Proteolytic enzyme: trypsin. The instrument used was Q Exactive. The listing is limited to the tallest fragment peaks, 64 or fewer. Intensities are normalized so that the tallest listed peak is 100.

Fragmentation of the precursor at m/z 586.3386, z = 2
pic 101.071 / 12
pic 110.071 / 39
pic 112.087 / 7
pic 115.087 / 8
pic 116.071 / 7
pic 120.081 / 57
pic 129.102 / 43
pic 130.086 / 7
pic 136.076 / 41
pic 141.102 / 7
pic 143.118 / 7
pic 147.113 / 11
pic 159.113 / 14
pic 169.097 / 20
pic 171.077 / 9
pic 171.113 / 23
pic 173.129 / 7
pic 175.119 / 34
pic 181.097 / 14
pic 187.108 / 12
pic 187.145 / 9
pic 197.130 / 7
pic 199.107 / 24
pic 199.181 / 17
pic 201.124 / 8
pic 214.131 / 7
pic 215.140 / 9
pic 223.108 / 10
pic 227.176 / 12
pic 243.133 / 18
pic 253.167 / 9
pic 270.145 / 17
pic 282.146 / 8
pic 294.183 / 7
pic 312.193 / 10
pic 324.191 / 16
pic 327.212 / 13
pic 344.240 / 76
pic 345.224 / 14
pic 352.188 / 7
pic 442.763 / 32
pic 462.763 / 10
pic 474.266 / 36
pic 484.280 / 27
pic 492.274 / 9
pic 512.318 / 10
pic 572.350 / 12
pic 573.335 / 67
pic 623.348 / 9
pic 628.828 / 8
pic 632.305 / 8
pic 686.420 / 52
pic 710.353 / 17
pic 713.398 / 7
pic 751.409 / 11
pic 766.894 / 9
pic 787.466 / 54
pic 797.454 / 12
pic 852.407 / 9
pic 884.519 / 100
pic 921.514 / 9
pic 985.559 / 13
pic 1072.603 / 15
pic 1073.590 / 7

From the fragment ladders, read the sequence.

The precursor at m/z 586.3386, charge 2+, has a neutral mass of 1170.663 Da.

For the y series, read from the C-terminus and start from water plus a proton (19.018):
y1 175.119: +156.101 = R
y3 345.224: +170.105 = a gap that could be A + V, or G + L/I
y4 474.266: +129.042 = E
y5 573.335: +99.069 = V
y6 686.420: +113.085 = L/I
y7 787.466: +101.046 = T
y8 884.519: +97.053 = P
y9 985.559: +101.040 = T
y10 1072.603: +87.044 = S
Between the last y ion and the whole peptide (MH+): 99.07 = V

These singly charged ions give only part of the sequence: VSTPTLVE[gap 170.105]R. L stands for leucine or isoleucine, which have the same mass.

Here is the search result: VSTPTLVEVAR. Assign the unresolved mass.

Gap 170.105 -> VA (170.106)
Its calculated mass is 1170.661 Da, and the precursor gives 1170.663.

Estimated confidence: 0.99
Matched peaks: 112.087 is Imm-R-NH3 | 143.118 is VA-CO internal | 159.113 is a2 | 169.097 is b2-H2O | 171.113 is VA internal | 175.119 is y1 | 181.097 is TP-H2O internal | 187.108 is b2 | 187.145 is TL-CO internal | 197.130 is TL-H2O internal | 199.107 is TP internal | 215.140 is TL internal | 270.145 is b3-H2O | 294.183 is PTL-H2O internal | 312.193 is PTL internal | 327.212 is y3-H2O | 345.224 is y3 | 442.763 is y8^2 | 474.266 is y4 | 484.280 is y9-H2O^2 | 573.335 is y5 | 686.420 is y6 | 787.466 is y7 | 884.519 is y8 | 985.559 is y9 | 1072.603 is y10